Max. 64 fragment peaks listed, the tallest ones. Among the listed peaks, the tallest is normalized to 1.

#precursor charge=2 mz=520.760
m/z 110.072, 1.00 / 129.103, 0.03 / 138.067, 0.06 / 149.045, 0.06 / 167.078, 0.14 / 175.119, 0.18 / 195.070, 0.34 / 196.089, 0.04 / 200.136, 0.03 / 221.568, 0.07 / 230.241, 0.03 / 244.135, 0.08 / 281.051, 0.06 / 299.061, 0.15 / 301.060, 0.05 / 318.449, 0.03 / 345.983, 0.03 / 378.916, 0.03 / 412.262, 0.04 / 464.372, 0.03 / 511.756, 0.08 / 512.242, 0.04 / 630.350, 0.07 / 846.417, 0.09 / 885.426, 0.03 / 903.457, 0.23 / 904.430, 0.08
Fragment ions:
- 175.12: y1+ +R
- 630.35: y5+
- 846.42: y7+ +SE
- 903.46: y8+ +G
- 885.43: y8-H2O+
- 511.76: precursor-H2O++
- 512.24: precursor-NH3++
- 110.07: immonium H
Best hit: HGSEVNLER
Confidence in the match: high
Chemical formula: C42H69N15O16; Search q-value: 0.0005; Protein match: Riboflavin synthase (ribE, A0A0H2ZQT1); Location: 77-85; Protein's organism: Streptococcus pneumoniae

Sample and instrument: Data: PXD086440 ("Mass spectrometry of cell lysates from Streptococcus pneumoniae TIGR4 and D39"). Species in the dataset: Streptococcus pneumoniae TIGR4 and Streptococcus pneumoniae D39. The proteins had been digested by trypsin. Note that the instrument was Q Exactive HF.